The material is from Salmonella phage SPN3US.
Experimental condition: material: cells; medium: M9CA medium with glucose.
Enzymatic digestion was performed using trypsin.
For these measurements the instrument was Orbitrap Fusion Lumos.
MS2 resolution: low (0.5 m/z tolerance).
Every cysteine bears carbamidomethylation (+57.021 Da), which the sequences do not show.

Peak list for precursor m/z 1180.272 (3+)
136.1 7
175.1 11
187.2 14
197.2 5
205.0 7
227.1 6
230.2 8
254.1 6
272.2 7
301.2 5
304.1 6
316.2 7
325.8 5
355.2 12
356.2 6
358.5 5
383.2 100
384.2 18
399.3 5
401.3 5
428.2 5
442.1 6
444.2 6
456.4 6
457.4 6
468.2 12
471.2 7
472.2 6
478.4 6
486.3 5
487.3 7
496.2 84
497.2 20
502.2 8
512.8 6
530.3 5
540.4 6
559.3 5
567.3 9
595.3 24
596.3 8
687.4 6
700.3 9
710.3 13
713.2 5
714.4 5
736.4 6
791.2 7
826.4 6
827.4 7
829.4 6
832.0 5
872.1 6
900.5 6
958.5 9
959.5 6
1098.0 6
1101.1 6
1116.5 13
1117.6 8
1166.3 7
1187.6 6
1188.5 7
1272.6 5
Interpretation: VN[Ammonia-loss]GELVDASDLIENDATLSIITAKDEEGLEIIR
Conf.: 70%
What each peak is:
y1	175.1
y3	401.3
y4	530.3
y6	700.3
y7	829.4
y8	958.5
y11	1272.6
y12^2+	687.4
y16^2+	900.5
y20^2+	1101.1
b2	197.2
b3	254.1
b4	383.2
b5	496.2
b6	595.3
b7	710.3
a4	355.2
a5	468.2
a6	567.3
b4 M+1	384.2
b5 M+1	497.2
b6 M+1	596.3
y8 M+1	959.5